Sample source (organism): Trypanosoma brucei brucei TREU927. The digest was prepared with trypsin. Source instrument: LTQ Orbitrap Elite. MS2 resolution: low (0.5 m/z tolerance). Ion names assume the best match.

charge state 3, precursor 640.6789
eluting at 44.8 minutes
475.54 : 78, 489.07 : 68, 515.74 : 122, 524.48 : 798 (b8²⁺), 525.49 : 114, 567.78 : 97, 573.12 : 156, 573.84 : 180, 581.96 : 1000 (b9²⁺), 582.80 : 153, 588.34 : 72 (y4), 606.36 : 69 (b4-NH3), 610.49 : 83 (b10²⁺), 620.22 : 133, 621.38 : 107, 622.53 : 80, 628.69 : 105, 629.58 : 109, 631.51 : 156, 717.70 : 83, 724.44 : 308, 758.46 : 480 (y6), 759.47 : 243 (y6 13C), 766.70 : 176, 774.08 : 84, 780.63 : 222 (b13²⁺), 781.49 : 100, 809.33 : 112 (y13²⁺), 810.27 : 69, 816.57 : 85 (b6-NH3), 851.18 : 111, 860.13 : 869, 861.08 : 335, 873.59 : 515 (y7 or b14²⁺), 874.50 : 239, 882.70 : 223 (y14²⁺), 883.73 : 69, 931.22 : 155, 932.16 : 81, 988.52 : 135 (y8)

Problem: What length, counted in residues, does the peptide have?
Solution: The peptide has 15 residues.

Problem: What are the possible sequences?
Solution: RFYRPLVDDGINLWR
Match probability: 99%

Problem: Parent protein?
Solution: Large ribosomal subunit protein uL23m (Tb11.03.0260, Q387G3), residues 41 to 55.